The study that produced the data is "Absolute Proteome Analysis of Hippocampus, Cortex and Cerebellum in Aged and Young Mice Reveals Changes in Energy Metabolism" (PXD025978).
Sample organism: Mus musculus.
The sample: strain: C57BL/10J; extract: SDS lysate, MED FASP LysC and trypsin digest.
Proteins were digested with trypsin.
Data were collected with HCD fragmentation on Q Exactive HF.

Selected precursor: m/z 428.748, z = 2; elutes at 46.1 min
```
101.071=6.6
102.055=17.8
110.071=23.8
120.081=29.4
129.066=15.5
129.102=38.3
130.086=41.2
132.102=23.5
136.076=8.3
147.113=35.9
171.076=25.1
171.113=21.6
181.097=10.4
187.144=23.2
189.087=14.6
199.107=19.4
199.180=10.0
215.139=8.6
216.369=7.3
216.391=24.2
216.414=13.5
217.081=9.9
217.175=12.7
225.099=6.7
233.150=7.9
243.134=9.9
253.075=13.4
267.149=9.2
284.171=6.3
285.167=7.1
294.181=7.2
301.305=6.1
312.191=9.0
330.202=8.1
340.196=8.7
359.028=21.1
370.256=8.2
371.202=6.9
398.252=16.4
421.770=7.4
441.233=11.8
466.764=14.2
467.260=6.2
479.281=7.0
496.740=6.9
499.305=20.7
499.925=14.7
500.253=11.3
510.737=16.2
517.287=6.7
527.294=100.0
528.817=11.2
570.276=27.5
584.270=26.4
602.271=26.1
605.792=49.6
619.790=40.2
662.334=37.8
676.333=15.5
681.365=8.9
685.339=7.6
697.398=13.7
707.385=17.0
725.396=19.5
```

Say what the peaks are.
132.102 y1 +L | 233.150 y2 +T | 330.202 y3 +P | 285.167 b2 +RQ | 398.252 b3 +L | 527.294 b4 +E | 725.396 b6 +PT | 215.139 y2-H2O | 312.191 y3-H2O | 441.233 y4-H2O | 707.385 b6-H2O | 370.256 a3 | 697.398 a6 | 101.071 imm(Q) | 102.055 imm(E)

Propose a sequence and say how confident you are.
RQLEPTL
Confidence: secure

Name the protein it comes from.
Charged multivesicular body protein 7 (Chmp7, Q8R1T1), residues 445 to 451.